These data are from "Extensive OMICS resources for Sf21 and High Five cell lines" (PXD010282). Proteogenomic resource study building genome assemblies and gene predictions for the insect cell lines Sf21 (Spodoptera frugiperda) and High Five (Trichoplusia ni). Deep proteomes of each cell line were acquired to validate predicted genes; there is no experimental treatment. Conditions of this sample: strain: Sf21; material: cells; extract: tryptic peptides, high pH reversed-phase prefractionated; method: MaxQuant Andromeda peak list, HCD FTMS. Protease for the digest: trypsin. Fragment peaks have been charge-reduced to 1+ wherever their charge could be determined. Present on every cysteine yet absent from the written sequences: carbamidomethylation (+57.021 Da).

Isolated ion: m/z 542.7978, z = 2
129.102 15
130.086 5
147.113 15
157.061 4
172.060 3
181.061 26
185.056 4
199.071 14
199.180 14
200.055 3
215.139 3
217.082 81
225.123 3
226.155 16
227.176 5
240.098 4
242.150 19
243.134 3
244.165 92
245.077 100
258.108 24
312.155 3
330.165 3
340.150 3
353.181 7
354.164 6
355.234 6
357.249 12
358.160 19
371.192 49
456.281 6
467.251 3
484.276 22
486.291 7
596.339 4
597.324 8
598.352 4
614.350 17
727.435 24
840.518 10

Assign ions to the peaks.
147.113 y1+ | 244.165 y2+ | 357.249 y3+ | 486.291 y4+ | 614.350 y5+ | 727.435 y6+ | 840.518 y7+ | 245.077 b2+ | 358.160 b3+ | 129.102 y1-H2O+ | 130.086 y1-NH3+ | 226.155 y2-H2O+ | 596.339 y5-H2O+ | 597.324 y5-NH3+ | 340.150 b3-H2O+ | 217.082 a2+ | 330.165 a3+ | 199.180 LL-CO internal | 215.139 EL-CO internal | 225.123 EL-H2O internal | 227.176 LL internal | 240.098 QE-H2O internal | 242.150 LQ internal | 243.134 EL internal | 258.108 QE internal | 353.181 LQE-H2O internal | 355.234 LLQ internal | 371.192 LQE internal | 484.276 ELLQ internal

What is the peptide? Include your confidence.
DELLQEIPK 0.99

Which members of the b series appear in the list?
b2 and b3.